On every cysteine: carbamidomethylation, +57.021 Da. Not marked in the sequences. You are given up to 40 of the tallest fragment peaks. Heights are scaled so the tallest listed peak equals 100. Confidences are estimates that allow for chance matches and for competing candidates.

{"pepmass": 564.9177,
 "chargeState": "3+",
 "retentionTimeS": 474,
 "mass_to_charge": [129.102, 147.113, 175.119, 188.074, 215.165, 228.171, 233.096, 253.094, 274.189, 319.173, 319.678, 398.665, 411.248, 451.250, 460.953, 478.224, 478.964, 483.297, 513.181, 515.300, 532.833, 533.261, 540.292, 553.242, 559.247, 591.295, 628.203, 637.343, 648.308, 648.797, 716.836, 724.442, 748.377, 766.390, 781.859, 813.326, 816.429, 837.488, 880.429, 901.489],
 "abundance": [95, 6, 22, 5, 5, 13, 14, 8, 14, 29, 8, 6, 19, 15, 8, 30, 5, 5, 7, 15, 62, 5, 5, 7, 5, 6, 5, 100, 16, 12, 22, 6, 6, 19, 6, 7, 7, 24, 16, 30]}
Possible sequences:
1) MEHDDGKNEPEHVR (prob. 99%)
PTMs: none; Chemical formula: C68H105N23O26S; Calculated monoisotopic mass: 1691.7322 Da; Precursor error: -0.5 ppm; Explained intensity: 50%; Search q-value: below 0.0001; From protein: RRM domain-containing protein (100123675, A0A7M7PZM6); Location: 4-17; Species: Nasonia vitripennis; Measured neutral mass: 1691.731 Da
Fragment annotation:
637.343,y5
478.224,y12^3
319.173,y5^2
175.119,y1
716.836,y12^2
411.248,y3
766.390,y6
648.308,y11^2
880.429,y7
233.096,a2
274.189,y2
253.094,int. HD
513.181,b4
813.326,b7
748.377,y6-H2O
559.247,prec-NH3^3
628.203,b5
540.292,y4

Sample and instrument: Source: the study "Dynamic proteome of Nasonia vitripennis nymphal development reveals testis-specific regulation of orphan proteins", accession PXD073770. The sample under study is from Nasonia vitripennis. The peptides result from digestion with trypsin. Instrument used: Q Exactive HF.